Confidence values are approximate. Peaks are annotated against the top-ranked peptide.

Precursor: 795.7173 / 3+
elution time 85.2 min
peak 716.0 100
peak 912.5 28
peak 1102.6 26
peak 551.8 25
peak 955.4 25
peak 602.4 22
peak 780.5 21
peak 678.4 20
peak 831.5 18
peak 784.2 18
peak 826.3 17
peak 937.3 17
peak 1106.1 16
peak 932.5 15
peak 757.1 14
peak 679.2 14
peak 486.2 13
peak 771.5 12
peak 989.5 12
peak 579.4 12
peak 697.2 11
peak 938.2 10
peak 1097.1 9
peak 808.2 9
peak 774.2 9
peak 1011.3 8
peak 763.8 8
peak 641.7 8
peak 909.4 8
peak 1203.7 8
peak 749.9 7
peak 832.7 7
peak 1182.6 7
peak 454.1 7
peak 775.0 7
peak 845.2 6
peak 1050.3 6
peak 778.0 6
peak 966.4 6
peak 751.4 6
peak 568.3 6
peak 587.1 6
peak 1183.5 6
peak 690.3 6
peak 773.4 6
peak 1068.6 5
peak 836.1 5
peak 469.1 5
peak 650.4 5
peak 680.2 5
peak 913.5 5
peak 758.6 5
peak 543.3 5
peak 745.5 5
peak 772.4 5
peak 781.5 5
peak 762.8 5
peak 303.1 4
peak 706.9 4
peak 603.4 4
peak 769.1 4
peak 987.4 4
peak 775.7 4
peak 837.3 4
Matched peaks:
454.1	y3 +C[+47.9847]QR
568.3	y4 +N
697.2	y5 +E
826.3	y6 +E
955.4	y7 +E
1068.6	y8 +I
1182.6	y9 +N
778.0	y13++
831.5	b6
932.5	b7 +T
989.5	b8 +G
1102.6	b9 +L
551.8	b9++
1203.7	b10 +T
602.4	b10++
716.0	b12++ +NI
780.5	b13++ +E
1106.1	b18++
808.2	y6-H2O
937.3	y7-H2O
1050.3	y8-H2O
650.4	b11-H2O++
706.9	b12-H2O++
771.5	b13-H2O++
1097.1	b18-H2O++
938.2	y7-H2O isotope
1183.5	y9 isotope
Best match: [+229.1629]-QLSSSVTGLTNIEEENC[+47.9847]QR [0.85]
Monoisotopic mass: 2384.1328 Da | Explained intensity: 60% | Bond coverage: 12 of 18 | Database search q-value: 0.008 | From protein: Ras GTPase-activating-like protein IQGAP1 (IQGAP1, P46940) | Organism: Homo sapiens | Measured neutral mass: 2384.130 Da | Order taken from the database: Q1-V6, C17-Q18

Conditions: The analysed material came from Homo sapiens. Sample conditions: fraction: 18. Enzyme used for proteolysis: trypsin. Spectra from Orbitrap Fusion Lumos, fragmentation method CID. MS2 resolution: low (0.5 m/z tolerance).